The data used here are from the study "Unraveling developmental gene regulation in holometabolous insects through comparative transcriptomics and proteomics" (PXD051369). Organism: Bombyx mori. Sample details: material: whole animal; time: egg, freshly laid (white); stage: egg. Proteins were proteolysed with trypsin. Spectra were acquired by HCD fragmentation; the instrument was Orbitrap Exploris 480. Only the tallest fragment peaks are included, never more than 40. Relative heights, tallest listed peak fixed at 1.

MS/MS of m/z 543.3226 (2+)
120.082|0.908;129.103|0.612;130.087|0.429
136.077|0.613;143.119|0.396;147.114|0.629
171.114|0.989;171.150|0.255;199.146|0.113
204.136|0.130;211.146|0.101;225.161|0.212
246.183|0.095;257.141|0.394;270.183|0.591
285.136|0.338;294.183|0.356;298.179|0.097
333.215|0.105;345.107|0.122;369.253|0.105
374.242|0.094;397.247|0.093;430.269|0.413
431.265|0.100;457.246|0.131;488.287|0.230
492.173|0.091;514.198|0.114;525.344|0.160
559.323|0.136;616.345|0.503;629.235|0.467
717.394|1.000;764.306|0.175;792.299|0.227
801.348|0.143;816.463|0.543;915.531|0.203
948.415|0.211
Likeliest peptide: VAVVTGAGGGLGK, confident, 99%
Elemental formula: C47H84N14O15; Monoisotopic mass: 1084.6241 Da; Cleavages seen: 10 of 12; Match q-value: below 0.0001; From protein: Peroxisomal multifunctional enzyme type 2 (101745499, A0A8R2AN00)
Identified fragments:
129.103 → y1-18
130.087 → y1-17
143.119 → a2
147.114 → y1
171.114 → b2
171.150 → internal VV-28
199.146 → internal VV
204.136 → y2
270.183 → b3
369.253 → b4
374.242 → y4
431.265 → y5
488.287 → y6
559.323 → y7
616.345 → y8
717.394 → y9
816.463 → y10
915.531 → y11
Likely also present: HFNDDYFK, charge 2, m/z 543.24; its peaks: b2 285.136, y2 294.183, y3 457.246, b5 629.235, b6 792.299, y6 801.348, y7 948.415